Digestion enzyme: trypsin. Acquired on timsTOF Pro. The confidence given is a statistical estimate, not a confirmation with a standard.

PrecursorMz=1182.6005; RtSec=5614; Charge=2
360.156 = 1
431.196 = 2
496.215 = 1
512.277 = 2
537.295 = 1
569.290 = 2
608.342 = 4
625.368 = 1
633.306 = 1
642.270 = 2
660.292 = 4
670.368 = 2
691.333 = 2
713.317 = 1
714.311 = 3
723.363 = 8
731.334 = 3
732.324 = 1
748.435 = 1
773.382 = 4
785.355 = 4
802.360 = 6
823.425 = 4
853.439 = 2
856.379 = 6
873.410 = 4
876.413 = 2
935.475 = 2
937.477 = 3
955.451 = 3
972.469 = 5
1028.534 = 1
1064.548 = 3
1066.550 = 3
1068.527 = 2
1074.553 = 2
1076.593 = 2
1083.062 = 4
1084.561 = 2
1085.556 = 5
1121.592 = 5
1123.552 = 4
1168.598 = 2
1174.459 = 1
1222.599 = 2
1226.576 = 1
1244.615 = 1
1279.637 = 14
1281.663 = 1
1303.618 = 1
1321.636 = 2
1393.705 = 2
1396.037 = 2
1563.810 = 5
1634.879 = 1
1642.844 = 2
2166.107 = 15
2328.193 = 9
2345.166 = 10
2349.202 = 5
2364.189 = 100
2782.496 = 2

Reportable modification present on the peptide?
Nope.

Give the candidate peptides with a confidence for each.
1. QAPDFTAAAVLGTGEIVDAYNLK (prob. 0.99)

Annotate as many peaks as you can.
537.295,y4
608.342,y5
723.363,y6
1064.548,y9
1121.592,y10
1279.637,y12
1083.062,y21^2+
660.292,b6
731.334,b7
802.360,b8
873.410,b9
972.469,b10
1085.556,b11
1074.553,y21-NH3^2+
713.317,b7-H2O
714.311,b7-NH3
785.355,b8-NH3
856.379,b9-NH3
955.451,b10-NH3
1068.527,b11-NH3
1226.576,b13-NH3
2364.189,p
360.156,int(PDF)

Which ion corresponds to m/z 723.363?
The signal at m/z 723.363 corresponds to y6, namely the last 6 residues (DAYNLK), charge 1+.

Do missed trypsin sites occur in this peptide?
Zero missed sites.